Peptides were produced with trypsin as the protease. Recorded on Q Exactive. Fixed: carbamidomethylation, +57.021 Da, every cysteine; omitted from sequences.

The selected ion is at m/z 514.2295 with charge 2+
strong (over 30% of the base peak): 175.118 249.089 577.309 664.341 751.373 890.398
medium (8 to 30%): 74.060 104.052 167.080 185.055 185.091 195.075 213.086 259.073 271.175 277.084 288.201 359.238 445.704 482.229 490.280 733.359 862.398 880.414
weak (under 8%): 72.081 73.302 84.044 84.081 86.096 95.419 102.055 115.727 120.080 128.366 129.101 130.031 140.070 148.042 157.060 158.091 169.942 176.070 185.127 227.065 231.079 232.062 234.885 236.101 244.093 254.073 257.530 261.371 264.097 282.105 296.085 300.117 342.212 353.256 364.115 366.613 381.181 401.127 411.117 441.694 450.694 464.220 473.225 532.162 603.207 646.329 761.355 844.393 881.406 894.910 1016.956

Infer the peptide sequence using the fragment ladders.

The precursor has m/z 514.2295 and charge 2+, which gives a neutral mass of 1026.444 Da.

y ions read from the C-terminal end; the starting point is water plus a proton (19.018):
y1 175.118: +156.100 = R
y2 288.201: +113.083 = L/I
y3 359.238: +71.037 = A
y4 490.280: +131.042 = M
y5 577.309: +87.029 = S
y6 664.341: +87.032 = S
y7 751.373: +87.032 = S
y8 880.414: +129.041 = E
Last y ion to whole peptide (MH+): 147.04 = M(+15.99)

In the b series, reading runs from the N-terminus and begins at a proton (1.007):
b2 277.084: +276.077 = a mass that would fit E + M(+15.99)
b3 364.115: +87.031 = S

Peptide: M(ox)ESSSMALR | calculated mass: 1026.447 Da. Caveat: nothing in these steps tells L from I.

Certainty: high
Ion assignments:
y1	175.118
y2	288.201
y3	359.238
y4	490.280
y5	577.309
y6	664.341
y7	751.373
y8	880.414
b2	277.084
b3	364.115
y1-17	158.091
y2-17	271.175
y3-17	342.212
y6-18	646.329
y7-18	733.359
y8-18	862.398
b2-64	213.086
b2-18	259.073
b3-64	300.117
a2	249.089
prec-64^2	482.229
int. AL	185.127
imm. E-18	84.044
imm. L/I	86.096
imm. E	102.055
imm. M	104.052